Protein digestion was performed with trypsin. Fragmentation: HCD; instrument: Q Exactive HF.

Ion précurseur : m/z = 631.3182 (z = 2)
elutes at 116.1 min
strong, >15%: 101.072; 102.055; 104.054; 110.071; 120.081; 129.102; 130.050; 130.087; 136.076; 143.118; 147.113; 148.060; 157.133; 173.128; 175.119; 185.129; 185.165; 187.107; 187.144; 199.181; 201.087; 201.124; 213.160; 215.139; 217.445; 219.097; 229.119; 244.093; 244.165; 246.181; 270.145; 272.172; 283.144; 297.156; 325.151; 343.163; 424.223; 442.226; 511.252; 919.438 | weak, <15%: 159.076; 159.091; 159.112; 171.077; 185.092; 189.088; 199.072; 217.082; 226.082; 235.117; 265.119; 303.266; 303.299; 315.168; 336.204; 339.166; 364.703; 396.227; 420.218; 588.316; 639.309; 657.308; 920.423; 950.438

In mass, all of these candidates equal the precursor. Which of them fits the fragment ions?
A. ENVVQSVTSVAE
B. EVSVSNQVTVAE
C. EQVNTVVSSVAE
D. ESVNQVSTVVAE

A, which is ENVVQSVTSVAE. Ion types: b and y; matched: 6 for A, 3 for B, 2 for C and 4 for D.

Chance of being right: 0.99
Assignments: 101.072 = immonium Q, 102.055 = a1, 130.050 = y1-18, 148.060 = y1, 201.087 = y2-18, 219.097 = y2, 226.082 = b2-18, 244.093 = b2, 315.168 = a3, 325.151 = b3-18, 343.163 = b3, 424.223 = b4-18, 442.226 = b4, 639.309 = b6-18, 657.308 = b6